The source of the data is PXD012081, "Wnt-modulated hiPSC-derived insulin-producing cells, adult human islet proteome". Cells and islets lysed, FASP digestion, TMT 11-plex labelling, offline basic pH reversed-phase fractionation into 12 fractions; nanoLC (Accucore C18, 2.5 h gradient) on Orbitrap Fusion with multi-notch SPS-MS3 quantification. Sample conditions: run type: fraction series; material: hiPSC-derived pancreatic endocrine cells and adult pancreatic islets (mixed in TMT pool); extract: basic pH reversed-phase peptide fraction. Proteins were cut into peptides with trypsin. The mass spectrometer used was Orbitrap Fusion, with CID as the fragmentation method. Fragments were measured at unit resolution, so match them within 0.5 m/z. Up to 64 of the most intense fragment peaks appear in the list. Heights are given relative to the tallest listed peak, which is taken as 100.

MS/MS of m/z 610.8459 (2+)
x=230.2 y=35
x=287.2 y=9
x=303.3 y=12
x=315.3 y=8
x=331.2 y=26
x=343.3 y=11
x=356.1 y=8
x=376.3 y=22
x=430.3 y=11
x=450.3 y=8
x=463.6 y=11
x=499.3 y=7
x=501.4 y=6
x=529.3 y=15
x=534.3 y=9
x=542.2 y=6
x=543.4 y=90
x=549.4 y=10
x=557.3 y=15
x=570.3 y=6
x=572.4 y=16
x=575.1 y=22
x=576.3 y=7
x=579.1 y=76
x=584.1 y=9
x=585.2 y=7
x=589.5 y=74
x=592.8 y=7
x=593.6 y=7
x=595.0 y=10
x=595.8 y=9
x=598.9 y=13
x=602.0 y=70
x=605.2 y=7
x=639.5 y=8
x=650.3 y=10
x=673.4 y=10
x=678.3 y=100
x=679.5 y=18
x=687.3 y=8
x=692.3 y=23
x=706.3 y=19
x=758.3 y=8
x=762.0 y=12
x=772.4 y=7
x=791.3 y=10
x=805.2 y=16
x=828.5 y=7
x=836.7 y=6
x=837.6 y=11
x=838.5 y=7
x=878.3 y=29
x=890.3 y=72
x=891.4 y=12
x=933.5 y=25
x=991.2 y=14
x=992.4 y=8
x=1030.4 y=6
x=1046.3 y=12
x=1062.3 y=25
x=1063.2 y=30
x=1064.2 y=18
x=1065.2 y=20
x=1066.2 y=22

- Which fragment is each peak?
  303.3: a1 | 331.2: b1 | 543.4: b3 | 602.0: p-H2O²⁺ | 678.3: y5 | 679.5: y5 isotope | 706.3: b4 | 805.2: b5 | 890.3: y7 | 891.4: y7 isotope | 933.5: b6

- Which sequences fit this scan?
  (+229.16)-TPDYVQIR (95%)

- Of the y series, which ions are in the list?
  y5 and y7.

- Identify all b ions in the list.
  b1, b3, b4, b5 and b6.

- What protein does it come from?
  Procollagen galactosyltransferase 2 (COLGALT2, Q8IYK4), residues 215 to 222.

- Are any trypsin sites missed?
  None present.